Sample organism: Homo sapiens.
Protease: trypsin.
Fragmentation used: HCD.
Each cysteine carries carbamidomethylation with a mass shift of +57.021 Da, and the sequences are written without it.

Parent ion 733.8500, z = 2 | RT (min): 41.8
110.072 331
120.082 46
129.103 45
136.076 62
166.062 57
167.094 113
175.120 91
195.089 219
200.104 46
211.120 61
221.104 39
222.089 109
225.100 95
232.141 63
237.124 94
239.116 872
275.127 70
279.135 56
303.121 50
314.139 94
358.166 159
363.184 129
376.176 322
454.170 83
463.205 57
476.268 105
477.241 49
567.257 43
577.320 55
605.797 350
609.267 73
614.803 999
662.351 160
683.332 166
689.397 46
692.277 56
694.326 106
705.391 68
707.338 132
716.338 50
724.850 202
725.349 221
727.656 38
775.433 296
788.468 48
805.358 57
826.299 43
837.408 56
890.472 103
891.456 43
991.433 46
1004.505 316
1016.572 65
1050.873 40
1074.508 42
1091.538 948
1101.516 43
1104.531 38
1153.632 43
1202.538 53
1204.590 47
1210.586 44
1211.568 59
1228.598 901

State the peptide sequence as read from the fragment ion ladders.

Neutral precursor mass: 1465.685 Da, from m/z 733.8500 at charge 2+.

y ions, from the C-terminus, starting at water plus a proton (19.018):
y1 175.120: +156.102 = R
y2 232.141: +57.021 = G
y3 363.184: +131.043 = M
y4 476.268: +113.084 = L/I
y5 662.351: +186.083 = W
y6 775.433: +113.082 = L/I
y8 1004.505: +229.072 = tentatively D + N, order unknown
y9 1091.538: +87.033 = S
y10 1228.598: +137.060 = H
Gap between the last y ion and the whole peptide (MH+): 238.09 = tentatively H + T, order unknown

b ladder (N-terminus first), start = proton (1.007):
b2 239.116: +238.109 = tentatively H + T, order unknown
b3 376.176: +137.060 = H
b4 463.205: +87.029 = S
b6 692.277: +229.072 = tentatively D + N, order unknown
b7 805.358: +113.081 = L/I
b9 1104.531: +299.173 = tentatively L/I + W, order unknown
Remaining mass between the last b ion and MH+ - H2O: 344.15 = a gap, left open

Putting the steps together: [gap 238.109]HS[gap 229.072]LWLMGR. This is not a full sequence. L stands for leucine or isoleucine, which have the same mass.

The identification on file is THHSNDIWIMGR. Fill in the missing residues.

TH accounts for the 238.109 gap (calc. 238.107).
ND accounts for the 229.072 gap (calc. 229.070).
The whole peptide comes to 1465.688 Da, against 1465.685 measured.

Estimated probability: 99%
Explained peaks: 110.072 [immonium H]; 175.120 [y1]; 211.120 [a2]; 221.104 [b2-H2O]; 225.100 [int(HS)]; 232.141 [y2]; 239.116 [b2]; 275.127 [int(HH)]; 358.166 [b3-H2O]; 363.184 [y3]; 376.176 [b3]; 454.170 [int(HSND)]; 463.205 [b4]; 476.268 [y4]; 605.797 [y10-H2O++]; 614.803 [y10++]; 662.351 [y5]; 683.332 [y11++]; 692.277 [b6]; 724.850 [p-H2O++]; 725.349 [p-NH3++]; 775.433 [y6]; 805.358 [b7]; 1004.505 [y8]; 1074.508 [y9-NH3]; 1091.538 [y9]; 1104.531 [b9]; 1210.586 [y10-H2O]; 1211.568 [y10-NH3]; 1228.598 [y10]